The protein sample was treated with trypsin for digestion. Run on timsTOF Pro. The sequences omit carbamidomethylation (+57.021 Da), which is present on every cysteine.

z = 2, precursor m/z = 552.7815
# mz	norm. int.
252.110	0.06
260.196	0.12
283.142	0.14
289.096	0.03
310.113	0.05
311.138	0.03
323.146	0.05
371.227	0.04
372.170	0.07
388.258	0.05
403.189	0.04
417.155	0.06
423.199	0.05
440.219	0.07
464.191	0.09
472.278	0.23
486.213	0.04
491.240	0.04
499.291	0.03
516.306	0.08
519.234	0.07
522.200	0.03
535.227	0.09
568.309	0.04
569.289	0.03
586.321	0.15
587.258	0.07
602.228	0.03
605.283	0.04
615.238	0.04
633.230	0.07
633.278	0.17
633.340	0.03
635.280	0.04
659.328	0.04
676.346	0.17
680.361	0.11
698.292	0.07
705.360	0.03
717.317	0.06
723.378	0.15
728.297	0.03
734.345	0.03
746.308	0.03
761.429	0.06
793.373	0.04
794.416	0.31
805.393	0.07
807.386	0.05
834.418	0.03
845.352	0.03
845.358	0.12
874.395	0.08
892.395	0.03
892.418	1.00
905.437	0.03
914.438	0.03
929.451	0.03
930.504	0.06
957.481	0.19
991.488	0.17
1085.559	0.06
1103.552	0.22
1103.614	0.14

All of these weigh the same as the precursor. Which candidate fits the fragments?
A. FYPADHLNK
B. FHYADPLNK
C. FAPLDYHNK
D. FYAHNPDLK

FYAHNPDLK, labeled D.

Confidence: 0.99
Fragment matches: y2 at 260.196 | a2 at 283.142 | b2 at 311.138 | AHN internal at 323.146 | YAH internal at 372.170 | HNPD internal at 464.191 | y4 at 472.278 | YAHN internal at 486.213 | a4 at 491.240 | b4 at 519.234 | y5-H2O at 568.309 | y5-NH3 at 569.289 | y5 at 586.321 | a5 at 605.283 | b5 at 633.278 | y6-H2O at 705.360 | y6 at 723.378 | y7 at 794.416 | b7 at 845.358 | y8 at 957.481
Apparently also in the isolation window: GDHIYEQIK (2+), giving b3 at 310.113 | y3 at 388.258 | b4 at 423.199 | y5 at 680.361 | y7 at 930.504